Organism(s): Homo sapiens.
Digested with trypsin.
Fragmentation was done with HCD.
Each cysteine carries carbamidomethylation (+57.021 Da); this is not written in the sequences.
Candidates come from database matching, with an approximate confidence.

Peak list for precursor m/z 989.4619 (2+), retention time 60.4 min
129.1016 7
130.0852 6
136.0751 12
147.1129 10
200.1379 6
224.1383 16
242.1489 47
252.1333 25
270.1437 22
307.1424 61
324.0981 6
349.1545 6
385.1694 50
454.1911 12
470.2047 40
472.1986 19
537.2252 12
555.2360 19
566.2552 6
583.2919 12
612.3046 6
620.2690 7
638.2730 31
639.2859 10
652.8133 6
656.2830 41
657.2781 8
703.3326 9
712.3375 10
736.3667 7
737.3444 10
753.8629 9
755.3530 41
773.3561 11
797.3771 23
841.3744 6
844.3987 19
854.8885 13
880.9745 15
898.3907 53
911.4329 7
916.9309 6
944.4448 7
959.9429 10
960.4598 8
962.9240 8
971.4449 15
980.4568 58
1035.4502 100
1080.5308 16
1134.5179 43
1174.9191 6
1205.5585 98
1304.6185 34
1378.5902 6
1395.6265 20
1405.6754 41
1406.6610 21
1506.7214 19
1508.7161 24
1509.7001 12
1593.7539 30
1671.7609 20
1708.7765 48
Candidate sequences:
1. [Acetyl]-NLDSTTVAVHGEEIYCK	high, 99%
Mods: acetylation on the N-terminus
Chemical formula: C84H132N22O31S
Monoisotopic mass: 1976.9150 Da
Mass error: -2.9 ppm
Residues the ladder does not order: none
Fragment matches:
1035.4502 → y8
1205.5585 → y10
307.1424 → y2
980.4568 → parent-H2O++
898.3907 → y7
385.1694 → b3
1708.7765 → y15
242.1489 → a2
1134.5179 → y9
755.3530 → b7-H2O
656.2830 → b6-H2O
1405.6754 → y12
470.2047 → y3
1304.6185 → y11
1593.7539 → y14
252.1333 → b2-H2O
1508.7161 → b14
797.3771 → y14++
270.1437 → b2
1671.7609 → b15
1395.6265 → b13
844.3987 → b8
472.1986 → b4
1506.7214 → y13
555.2360 → b5-H2O
1080.5308 → b10
854.8885 → y15++
454.1911 → b4-H2O
583.2919 → y4
136.0751 → imm. Y
773.3561 → b7
712.3375 → y5
147.1129 → y1
703.3326 → y12++
753.8629 → y13++
657.2781 → b6-NH3
129.1016 → y1-H2O
911.4329 → y16++
324.0981 → YC internal
130.0852 → y1-NH3
841.3744 → y6
566.2552 → y4-NH3
652.8133 → y11++
1378.5902 → b13-NH3